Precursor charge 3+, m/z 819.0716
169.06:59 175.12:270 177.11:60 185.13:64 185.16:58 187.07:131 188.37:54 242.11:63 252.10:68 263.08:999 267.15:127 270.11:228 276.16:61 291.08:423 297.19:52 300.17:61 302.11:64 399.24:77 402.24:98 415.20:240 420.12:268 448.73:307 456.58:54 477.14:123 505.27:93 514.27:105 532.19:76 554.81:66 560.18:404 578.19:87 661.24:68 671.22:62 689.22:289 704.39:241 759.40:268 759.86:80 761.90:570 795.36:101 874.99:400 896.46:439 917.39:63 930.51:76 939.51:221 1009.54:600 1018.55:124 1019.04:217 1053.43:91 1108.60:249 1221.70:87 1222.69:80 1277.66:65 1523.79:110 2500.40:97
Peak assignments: 175.12 -> y1; 402.24 -> y3; 759.40 -> y6; 896.46 -> y7; 448.73 -> y7^2; 1009.54 -> y8; 505.27 -> y8^2; 1108.60 -> y9; 554.81 -> y9^2; 1221.70 -> y10; 704.39 -> y11^2; 761.90 -> y12^2; 874.99 -> y14^2; 939.51 -> y15^2; 1018.55 -> y17^2; 291.08 -> b2; 420.12 -> b3; 477.14 -> b4; 578.19 -> b5; 930.51 -> y15-H2O^2; 560.18 -> b5-H2O; 689.22 -> b6-H2O; 263.08 -> a2; 169.06 -> internal-EG-H2O; 187.07 -> internal-EG; 300.17 -> internal-WL; 302.11 -> internal-DW; 399.24 -> internal-WLV; 415.20 -> internal-IDW; 514.27 -> internal-DWLV; 1019.04 -> y17^2 M+1
Rank 1: C(pyrocam)FEGTELIDWLVLHEEVLNR
Conf.: more likely than not
Neutral mass: 2454.193 Da

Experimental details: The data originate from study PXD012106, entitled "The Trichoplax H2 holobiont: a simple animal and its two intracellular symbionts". The origin of the sample is Trichoplax sp. H2. Sample details: material: whole animals. The enzyme used for digestion was trypsin. Instrument used: Q Exactive. Fragmentation used: HCD.